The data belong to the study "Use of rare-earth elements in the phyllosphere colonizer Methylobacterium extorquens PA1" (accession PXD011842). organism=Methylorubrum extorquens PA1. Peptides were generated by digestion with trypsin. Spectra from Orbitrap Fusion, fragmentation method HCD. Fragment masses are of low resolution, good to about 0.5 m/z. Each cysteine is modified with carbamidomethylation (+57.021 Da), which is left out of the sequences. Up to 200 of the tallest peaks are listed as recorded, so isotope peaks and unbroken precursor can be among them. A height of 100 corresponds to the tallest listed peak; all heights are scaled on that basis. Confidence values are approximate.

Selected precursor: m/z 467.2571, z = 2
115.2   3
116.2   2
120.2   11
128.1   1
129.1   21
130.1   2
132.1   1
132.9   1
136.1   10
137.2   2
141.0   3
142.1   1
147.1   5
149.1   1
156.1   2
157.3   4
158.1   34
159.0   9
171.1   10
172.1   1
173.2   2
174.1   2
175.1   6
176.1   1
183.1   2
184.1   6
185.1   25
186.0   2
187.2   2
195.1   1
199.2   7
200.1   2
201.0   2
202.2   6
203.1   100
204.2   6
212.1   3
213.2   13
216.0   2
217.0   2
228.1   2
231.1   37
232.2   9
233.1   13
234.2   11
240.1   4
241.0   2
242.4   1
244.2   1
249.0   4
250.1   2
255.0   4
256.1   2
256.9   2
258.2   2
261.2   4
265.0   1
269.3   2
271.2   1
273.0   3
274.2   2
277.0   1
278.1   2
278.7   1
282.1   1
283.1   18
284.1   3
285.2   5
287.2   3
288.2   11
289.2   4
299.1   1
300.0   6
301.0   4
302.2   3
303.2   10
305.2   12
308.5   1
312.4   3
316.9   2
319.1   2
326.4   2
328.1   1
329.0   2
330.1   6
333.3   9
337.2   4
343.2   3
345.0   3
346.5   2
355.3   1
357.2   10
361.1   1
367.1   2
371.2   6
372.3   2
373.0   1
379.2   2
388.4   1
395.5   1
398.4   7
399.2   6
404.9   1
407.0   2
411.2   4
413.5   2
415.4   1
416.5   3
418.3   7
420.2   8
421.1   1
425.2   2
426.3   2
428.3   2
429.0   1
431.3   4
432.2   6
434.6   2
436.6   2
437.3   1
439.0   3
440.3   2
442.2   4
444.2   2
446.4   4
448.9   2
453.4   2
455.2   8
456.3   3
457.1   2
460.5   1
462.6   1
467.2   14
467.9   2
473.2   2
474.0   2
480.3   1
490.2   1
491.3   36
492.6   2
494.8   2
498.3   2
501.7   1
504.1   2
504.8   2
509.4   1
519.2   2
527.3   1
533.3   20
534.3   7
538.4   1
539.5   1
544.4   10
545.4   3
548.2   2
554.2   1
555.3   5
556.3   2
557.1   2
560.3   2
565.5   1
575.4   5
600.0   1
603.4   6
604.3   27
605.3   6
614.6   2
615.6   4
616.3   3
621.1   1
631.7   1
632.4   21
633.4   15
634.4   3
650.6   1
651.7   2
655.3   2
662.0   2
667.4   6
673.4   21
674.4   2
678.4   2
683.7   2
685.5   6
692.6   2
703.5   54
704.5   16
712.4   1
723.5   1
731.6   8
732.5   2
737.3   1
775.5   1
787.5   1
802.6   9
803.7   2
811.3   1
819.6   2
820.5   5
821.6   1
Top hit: MVVIADASK - 99%
Modified residues: none
Molecular formula: C40H72N10O13S
Theoretical neutral mass: 932.5001 Da
Explained intensity: 35%
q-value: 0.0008
What each peak is: 129.1 [y(1)-H2O], 147.1 [y(1)], 203.1 [a(2)], 213.2 [b(2)-H2O], 231.1 [b(2)], 234.2 [y(2)], 287.2 [y(3)-H2O], 288.2 [y(3)-NH3], 305.2 [y(3)], 330.1 [b(3)], 420.2 [y(4)], 421.1 [y(4) M+1], 491.3 [y(5)], 604.3 [y(6)], 605.3 [y(6) M+1], 703.5 [y(7)], 704.5 [y(7) M+1], 802.6 [y(8)], 803.7 [y(8) M+1]